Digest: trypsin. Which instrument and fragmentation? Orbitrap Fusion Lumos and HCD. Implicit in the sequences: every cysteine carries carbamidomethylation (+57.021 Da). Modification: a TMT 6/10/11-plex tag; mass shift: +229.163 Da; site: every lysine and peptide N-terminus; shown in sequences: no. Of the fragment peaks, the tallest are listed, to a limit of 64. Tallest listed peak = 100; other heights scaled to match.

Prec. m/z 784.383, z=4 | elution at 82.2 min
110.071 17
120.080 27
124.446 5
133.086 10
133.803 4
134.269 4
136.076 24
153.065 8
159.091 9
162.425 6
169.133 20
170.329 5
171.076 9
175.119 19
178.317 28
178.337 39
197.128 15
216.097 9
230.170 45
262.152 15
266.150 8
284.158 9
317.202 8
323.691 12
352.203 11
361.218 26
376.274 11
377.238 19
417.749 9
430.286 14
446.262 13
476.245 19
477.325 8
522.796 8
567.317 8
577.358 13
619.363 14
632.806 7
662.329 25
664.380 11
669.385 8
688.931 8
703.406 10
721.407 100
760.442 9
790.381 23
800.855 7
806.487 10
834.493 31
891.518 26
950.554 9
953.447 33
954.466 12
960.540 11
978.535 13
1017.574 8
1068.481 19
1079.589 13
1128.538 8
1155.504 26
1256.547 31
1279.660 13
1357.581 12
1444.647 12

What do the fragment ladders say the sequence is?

The 4+ precursor ion, m/z 784.383, has neutral mass 3133.503 Da.

Series: y; read from: C-terminus; start: water plus a proton (19.018):
y1 175.119: +156.101 = R
y2 262.152: +87.033 = S
y3 361.218: +99.066 = V
y4 476.245: +115.027 = D
y5 662.329: +186.084 = W
y6 790.381: +128.052 = Q
y7 953.447: +163.066 = Y
y8 1068.481: +115.034 = D
y9 1155.504: +87.023 = S
y10 1256.547: +101.043 = T
y11 1357.581: +101.034 = T
Subtract the last y ion from the whole peptide (MH+): 1776.93 = a gap of unknown composition

Stepping through the b ions from the N-terminus, beginning from a proton (1.007):
b1 317.202: +316.195 = S with the terminal +229.16
b2 430.286: +113.084 = L/I
b3 577.358: +147.072 = F
b4 664.380: +87.022 = S
b5 721.407: +57.027 = G
b6 834.493: +113.086 = L/I
b7 891.518: +57.025 = G
b8 978.535: +87.017 = S
b9 1079.589: +101.054 = T
b11 1279.660: +200.071 = possibly A + E (order not shown)

Between the cleavages of b 1279.660 and y 1357.581, by the precursor mass: 498.28 = a gap of unknown composition

Sequence with mass gaps: SLFSGLGST<gap 200.071><gap 498.28>TTSDYQWDVSR. L = Leu or Ile.

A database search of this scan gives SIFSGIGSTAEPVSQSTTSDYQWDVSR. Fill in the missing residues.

200.071 Da is AE, whose residues add up to 200.080.
498.28 Da is PVSQS, whose residues add up to 498.244.
Peptide mass: 3133.504 Da (calculated).

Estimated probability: 0.99
Fragment matches: 120.080 is F immonium | 136.076 is Y immonium | 159.091 is W immonium | 169.133 is int PV-28 | 175.119 is y1 | 197.128 is int PV | 216.097 is int SQ | 230.170 is tag ion | 262.152 is y2 | 266.150 is int PVS-18 | 284.158 is int PVS | 317.202 is b1 | 361.218 is y3 | 430.286 is b2 | 476.245 is y4 | 577.358 is b3 | 662.329 is y5 | 664.380 is b4 | 703.406 is b5-18 | 721.407 is b5 | 790.381 is y6 | 834.493 is b6 | 891.518 is b7 | 950.554 is a8 | 953.447 is y7 | 960.540 is b8-18 | 978.535 is b8 | 1068.481 is y8 | 1079.589 is b9 | 1155.504 is y9 | 1256.547 is y10 | 1279.660 is b11 | 1357.581 is y11 | 1444.647 is y12